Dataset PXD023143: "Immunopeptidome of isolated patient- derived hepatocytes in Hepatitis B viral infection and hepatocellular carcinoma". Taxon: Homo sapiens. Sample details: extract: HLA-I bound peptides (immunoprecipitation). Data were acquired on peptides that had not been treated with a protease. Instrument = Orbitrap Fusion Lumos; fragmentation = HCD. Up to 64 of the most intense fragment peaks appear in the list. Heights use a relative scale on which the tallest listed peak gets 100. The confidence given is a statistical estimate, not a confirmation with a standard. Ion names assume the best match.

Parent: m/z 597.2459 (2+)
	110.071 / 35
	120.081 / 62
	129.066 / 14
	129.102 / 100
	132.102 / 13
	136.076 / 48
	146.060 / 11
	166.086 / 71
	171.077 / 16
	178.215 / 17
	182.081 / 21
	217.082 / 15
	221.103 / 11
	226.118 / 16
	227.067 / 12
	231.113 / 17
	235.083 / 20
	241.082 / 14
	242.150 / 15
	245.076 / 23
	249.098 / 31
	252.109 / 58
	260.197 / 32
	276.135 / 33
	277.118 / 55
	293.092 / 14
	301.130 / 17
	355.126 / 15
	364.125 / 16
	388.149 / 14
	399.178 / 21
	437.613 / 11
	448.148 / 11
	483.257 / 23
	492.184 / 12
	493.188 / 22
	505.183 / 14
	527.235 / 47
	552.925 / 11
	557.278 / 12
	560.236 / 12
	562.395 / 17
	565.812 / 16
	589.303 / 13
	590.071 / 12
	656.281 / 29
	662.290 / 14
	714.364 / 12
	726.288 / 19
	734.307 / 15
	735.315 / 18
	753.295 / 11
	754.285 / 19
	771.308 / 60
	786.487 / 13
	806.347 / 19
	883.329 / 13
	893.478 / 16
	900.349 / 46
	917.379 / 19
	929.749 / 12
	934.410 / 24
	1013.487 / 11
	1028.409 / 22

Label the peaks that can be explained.
y1 (166.09) | b2 (252.11) | b3 (399.18) | b4 (527.24) | b5 (656.28) | b6 (771.31) | b7 (900.35) | b8 (1028.41) | y2-H2O (276.14) | y2-NH3 (277.12) | b2-NH3 (235.08) | b6-H2O (753.30) | b6-NH3 (754.29) | b7-NH3 (883.33) | imm. H (110.07) | imm. F (120.08)

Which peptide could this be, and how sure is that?
* NHFQEDEQF (prob. 99%)

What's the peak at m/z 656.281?
m/z 656.281 represents b5, namely the first 5 residues (NHFQE), charge 1+.

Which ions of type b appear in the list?
b2, b3, b4, b5, b6, b7 and b8.